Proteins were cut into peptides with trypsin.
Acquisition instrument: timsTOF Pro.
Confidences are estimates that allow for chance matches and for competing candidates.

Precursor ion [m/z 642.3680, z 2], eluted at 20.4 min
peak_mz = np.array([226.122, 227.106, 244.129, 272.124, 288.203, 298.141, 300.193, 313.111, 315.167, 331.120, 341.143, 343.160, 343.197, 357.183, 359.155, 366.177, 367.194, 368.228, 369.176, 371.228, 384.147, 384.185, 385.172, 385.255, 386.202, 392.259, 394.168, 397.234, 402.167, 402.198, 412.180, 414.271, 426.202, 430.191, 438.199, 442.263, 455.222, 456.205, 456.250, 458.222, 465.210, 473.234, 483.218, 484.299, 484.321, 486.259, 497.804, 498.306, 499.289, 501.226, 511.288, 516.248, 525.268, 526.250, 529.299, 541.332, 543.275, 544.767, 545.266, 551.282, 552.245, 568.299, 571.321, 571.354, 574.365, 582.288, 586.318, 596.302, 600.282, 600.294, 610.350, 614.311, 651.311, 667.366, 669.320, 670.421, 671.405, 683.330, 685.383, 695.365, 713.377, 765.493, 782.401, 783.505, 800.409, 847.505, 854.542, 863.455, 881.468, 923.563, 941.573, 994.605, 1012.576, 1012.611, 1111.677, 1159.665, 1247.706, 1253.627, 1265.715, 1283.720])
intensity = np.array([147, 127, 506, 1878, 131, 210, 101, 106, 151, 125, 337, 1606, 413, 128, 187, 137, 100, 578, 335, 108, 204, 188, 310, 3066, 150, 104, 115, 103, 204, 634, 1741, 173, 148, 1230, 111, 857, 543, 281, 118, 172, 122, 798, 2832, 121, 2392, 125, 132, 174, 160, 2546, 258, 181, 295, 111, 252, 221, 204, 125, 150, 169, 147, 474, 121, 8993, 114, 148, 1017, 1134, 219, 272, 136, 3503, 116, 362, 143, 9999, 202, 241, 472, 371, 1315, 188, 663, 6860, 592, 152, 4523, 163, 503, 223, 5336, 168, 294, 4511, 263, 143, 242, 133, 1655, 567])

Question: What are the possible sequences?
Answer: {"DGVASALVSVPLR": "99%"}

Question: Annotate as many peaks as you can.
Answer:
m/z 670.421: y6
m/z 571.354: y5
m/z 783.505: y7
m/z 941.573: y9
m/z 854.542: y8
m/z 1012.611: y10
m/z 614.311: b7
m/z 385.255: y3
m/z 483.218: b6-H2O
m/z 501.226: b6
m/z 484.321: y4
m/z 272.124: b3
m/z 412.180: b5-H2O
m/z 343.160: b4
m/z 713.377: b8
m/z 430.191: b5
m/z 596.302: b7-H2O
m/z 586.318: a7
m/z 473.234: a6
m/z 782.401: b9-H2O
m/z 402.198: a5
m/z 800.409: b9
m/z 368.228: y3-NH3
m/z 1283.720: precursor
m/z 244.129: a3
m/z 881.468: b10-H2O
m/z 685.383: a8
m/z 343.197: int(ASAL)
m/z 695.365: b8-H2O
m/z 1111.677: y11
m/z 923.563: y9-H2O
m/z 765.493: y7-H2O
m/z 994.605: y10-H2O
m/z 315.167: a4
m/z 497.804: y10-H2O(2+)
m/z 288.203: y2
m/z 371.228: int(SALV)
m/z 392.259: y7(2+)
m/z 300.193: int(LVS)

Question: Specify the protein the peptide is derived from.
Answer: Peptidase M42 family protein (Amuc_0537, B2UP05), residues 309 to 321.

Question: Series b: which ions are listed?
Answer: b3, b4, b5, b6, b7, b8 and b9.

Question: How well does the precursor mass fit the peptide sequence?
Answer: Using the theoretical m/z of 642.3695, one obtains an error of -2.4 ppm.

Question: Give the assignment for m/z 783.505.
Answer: m/z: 783.505 | Ion: y7 | Description: the last 7 residues (LVSVPLR), charge 1+